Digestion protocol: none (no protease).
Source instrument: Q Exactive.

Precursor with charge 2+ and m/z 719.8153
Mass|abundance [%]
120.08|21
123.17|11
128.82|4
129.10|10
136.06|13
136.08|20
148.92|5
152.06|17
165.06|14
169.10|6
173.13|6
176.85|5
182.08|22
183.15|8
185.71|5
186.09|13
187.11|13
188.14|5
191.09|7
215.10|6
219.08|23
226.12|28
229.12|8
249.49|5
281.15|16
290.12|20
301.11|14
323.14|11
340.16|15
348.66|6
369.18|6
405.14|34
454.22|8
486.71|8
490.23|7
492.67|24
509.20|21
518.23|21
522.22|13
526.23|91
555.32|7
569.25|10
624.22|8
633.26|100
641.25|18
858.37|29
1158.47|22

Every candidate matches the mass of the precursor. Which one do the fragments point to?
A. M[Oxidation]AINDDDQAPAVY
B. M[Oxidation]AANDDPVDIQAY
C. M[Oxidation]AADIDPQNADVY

C, which is M[Oxidation]AADIDPQNADVY.

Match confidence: confident, 99%
Fragment matches: imm Y 136.08, y1 182.08, internal NA 186.09, internal DV-CO 187.11, a2 191.09, internal DV 215.10, b2 219.08, b3-CH4SO 226.12, internal DI 229.12, y2 281.15, b3 290.12, internal NAD 301.11, internal PQN 340.16, b4 405.14, a5 490.23, b5 518.23, internal PQNAD 526.23, b6-CH4SO 569.25, b6 633.26, b8 858.37, b11 1158.47